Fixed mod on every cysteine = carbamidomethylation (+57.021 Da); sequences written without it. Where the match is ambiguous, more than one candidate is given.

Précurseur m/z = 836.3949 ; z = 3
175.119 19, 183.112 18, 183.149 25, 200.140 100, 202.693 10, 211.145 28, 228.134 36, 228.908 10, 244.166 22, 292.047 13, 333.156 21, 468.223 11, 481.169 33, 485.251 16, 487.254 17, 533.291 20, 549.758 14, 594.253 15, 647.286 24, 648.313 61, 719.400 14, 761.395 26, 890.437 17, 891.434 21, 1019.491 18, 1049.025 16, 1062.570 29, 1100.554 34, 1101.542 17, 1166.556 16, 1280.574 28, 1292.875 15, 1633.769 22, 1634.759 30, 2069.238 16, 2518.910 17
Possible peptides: {"NIPLFECPQQNFEEIYYFR": "99%"}
Modifications: only the fixed ones; Formula: C117H163N27O33S; Monoisotopic mass: 2506.1627 Da; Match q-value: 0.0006; Taxon: Flavobacterium johnsoniae
Fragment assignments:
200.14 → a2
648.31 → y4
228.13 → b2
1634.76 → y12 M+1
211.15 → int. IP
1280.57 → y9
761.40 → y5
183.15 → int. IP-28
647.29 → int. PLFEC
1633.77 → y12
175.12 → y1
1019.49 → y7
487.25 → int. PLFE
890.44 → y6
1166.56 → y8
485.25 → y3
468.22 → y3-17

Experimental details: The sample material stems from Flavobacterium johnsoniae. Recorded for this sample: strain: CJ1827 (streptomycin-resistant derivative of ATCC 17061); material: cell lysate; medium: Casitone Yeast Extract (CYE); extract: anti-GFP co-immunoprecipitation after DSSO cross-linking. The digest was prepared with trypsin. The mass spectrometer was Q Exactive Plus. Fragment peaks have been charge-reduced to 1+ wherever their charge could be determined.